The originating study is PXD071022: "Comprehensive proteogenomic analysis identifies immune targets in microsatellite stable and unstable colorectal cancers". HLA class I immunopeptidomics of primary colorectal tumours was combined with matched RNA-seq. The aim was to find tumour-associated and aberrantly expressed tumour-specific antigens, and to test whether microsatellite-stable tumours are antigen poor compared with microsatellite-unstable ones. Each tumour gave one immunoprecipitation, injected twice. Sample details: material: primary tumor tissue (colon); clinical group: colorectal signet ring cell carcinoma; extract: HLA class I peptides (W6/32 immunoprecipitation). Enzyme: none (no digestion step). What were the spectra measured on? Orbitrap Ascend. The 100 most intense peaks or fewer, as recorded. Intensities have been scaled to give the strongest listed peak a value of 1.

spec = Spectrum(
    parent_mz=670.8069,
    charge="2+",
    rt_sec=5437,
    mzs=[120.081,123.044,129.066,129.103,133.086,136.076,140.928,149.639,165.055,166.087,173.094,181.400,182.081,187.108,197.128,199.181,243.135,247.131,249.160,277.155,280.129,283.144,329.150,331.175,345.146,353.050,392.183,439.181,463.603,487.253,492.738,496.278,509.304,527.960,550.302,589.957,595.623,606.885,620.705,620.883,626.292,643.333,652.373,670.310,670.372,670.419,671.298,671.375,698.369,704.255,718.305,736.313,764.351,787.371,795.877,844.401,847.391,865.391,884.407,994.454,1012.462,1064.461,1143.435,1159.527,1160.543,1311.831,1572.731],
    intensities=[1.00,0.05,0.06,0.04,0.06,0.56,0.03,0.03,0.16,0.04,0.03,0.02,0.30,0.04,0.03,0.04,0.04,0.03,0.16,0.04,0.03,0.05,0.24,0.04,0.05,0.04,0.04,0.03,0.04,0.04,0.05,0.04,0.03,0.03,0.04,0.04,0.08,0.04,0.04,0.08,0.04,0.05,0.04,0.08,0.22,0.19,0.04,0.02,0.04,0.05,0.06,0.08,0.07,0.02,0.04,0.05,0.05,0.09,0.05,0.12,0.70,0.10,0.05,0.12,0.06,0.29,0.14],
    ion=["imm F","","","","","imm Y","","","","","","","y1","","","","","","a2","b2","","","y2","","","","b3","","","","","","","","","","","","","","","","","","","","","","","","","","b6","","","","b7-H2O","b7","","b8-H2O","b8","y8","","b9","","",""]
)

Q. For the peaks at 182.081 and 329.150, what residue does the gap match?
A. For a gap of 147.069, the match is phenylalanine (F), with residue mass 147.068.

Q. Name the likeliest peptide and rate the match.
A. YLDKEDTFFY
Confidence: firm

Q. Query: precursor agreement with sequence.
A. The calculated value is m/z 670.8059, and the resulting error is +1.5 ppm.

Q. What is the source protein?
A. Metastasis-associated protein MTA3 (MTA3, Q9BTC8), residues 123 to 132.

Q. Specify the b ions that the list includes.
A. b2, b3, b6, b7, b8 and b9.

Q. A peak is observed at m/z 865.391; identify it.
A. It is b7 at m/z 865.391: the first 7 residues (YLDKEDT), charge 1+.